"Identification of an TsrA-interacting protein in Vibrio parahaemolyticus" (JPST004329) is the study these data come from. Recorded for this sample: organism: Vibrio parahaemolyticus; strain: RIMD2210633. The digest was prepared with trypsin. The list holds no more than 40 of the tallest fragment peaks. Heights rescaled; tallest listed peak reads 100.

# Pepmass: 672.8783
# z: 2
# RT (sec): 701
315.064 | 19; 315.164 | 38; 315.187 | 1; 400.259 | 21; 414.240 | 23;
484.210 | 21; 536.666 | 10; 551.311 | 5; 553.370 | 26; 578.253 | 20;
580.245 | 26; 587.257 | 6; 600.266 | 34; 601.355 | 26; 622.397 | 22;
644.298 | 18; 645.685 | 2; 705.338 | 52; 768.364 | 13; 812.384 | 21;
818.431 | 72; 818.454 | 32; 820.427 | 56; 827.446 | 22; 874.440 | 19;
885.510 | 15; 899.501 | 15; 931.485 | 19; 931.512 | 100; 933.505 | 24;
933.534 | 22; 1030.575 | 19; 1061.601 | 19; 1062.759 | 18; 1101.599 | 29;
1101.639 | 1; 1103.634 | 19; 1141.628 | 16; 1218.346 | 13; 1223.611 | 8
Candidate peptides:
- GSVAVLIKDEEGK | high
Mods: none; Monoisotopic mass: 1343.7296 Da; Precursor error: +9.2 ppm; Bond coverage: 6 of 12; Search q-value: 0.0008
Explained peaks: 705.338: y6, 818.431: y7 +I, 931.512: y8 +L, 1030.575: y9 +V, 1101.599: y10 +A, 551.311: y10^2, 315.164: b4, 414.240: b5 +V, 1141.628: b11, 622.397: b7-H2O